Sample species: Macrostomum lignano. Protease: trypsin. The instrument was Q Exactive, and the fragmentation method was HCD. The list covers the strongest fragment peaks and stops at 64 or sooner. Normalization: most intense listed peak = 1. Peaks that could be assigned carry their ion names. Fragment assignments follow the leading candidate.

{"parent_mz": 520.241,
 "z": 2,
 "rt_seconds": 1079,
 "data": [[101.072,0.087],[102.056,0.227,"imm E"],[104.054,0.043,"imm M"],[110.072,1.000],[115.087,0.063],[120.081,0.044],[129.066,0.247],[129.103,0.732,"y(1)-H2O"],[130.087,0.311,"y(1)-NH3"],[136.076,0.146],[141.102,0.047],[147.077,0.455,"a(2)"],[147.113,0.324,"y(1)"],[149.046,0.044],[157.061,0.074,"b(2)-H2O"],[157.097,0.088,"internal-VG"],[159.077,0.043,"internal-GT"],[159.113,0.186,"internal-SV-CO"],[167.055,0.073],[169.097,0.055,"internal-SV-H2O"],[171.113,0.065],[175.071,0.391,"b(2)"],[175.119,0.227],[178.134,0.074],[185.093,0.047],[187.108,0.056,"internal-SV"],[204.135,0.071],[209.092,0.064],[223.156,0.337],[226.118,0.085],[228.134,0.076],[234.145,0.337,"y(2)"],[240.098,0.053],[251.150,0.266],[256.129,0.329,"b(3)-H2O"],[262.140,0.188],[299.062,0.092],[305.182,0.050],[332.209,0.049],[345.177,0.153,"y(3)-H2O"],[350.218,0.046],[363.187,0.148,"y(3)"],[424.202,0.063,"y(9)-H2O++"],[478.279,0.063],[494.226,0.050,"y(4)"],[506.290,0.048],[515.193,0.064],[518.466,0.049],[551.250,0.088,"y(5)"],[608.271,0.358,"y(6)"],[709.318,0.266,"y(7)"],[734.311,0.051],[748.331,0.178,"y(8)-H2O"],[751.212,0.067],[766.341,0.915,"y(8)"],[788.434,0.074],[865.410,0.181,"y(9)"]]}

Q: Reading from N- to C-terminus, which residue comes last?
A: K = lysine.

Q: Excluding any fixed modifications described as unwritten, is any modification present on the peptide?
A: None to report.

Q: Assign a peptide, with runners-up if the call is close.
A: SSVGTGGMESK, 99%

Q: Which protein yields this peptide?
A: Gamma-glutamyl phosphate reductase (A0A1I8J887), residues 292 to 302; it is shared, with other genes numbering 5.

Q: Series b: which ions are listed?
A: b2.

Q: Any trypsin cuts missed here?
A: Missed cleavages: none.